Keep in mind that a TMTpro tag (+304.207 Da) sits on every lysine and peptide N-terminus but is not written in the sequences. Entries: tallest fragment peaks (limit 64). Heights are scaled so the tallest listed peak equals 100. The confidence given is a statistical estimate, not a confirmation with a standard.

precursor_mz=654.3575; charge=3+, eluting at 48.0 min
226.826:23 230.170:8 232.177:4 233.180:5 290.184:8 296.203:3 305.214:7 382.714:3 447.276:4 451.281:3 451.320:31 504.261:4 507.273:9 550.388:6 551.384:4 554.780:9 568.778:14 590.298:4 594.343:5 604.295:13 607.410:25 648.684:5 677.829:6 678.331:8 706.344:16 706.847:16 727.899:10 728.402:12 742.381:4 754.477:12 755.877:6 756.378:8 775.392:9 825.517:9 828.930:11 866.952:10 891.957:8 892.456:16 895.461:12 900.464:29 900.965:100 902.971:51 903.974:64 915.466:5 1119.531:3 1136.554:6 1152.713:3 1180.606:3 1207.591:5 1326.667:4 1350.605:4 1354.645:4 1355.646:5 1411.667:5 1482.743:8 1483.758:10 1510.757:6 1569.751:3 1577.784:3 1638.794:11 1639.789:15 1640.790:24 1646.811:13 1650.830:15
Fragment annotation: 451.320 -> y1 +K | 550.388 -> y2 +V | 607.410 -> y3 +G | 754.477 -> y4 +F | 825.517 -> y5 +A | 727.899 -> y10++ | 507.273 -> b2 +SD | 504.261 -> b6++ | 1136.554 -> b7 +E | 568.778 -> b7++ | 1207.591 -> b8 +A | 604.295 -> b8++ | 1354.645 -> b9 +F | 677.829 -> b9++ | 1411.667 -> b10 +G | 706.344 -> b10++ | 1510.757 -> b11 +V | 755.877 -> b11++ | 775.392 -> b4-NH3 | 1119.531 -> b7-NH3 | 1326.667 -> a9 | 1482.743 -> a11 | 648.684 -> precursor-NH3+++ | 305.214 -> cleaved tag | 678.331 -> b9++ isotope | 706.847 -> b10++ isotope | 728.402 -> y10++ isotope | 756.378 -> b11++ isotope | 1355.646 -> b9 isotope | 1483.758 -> a11 isotope
Candidates, best first:
#1 SDRESQEAFGVK (99%)
Formula: C72[13C]14H139N19[15N]4O28; Error: -0.2 ppm; Share of listed intensity explained: 37%; Backbone bonds with an ion: 7 of 11; Taxon: Bdellovibrio bacteriovorus; Measured neutral mass: 1960.051 Da; Order not fixed by the main ion series: S1-D2, R3-Q6

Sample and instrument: The sample is from Bdellovibrio bacteriovorus HD100. The sample: strain: HD100 and K-12 MG1655; material: cell pellet; genotype: wild type; medium: Ca/HEPES buffer. The enzyme used for digestion was trypsin. Mass spectrometer: Orbitrap Fusion Lumos.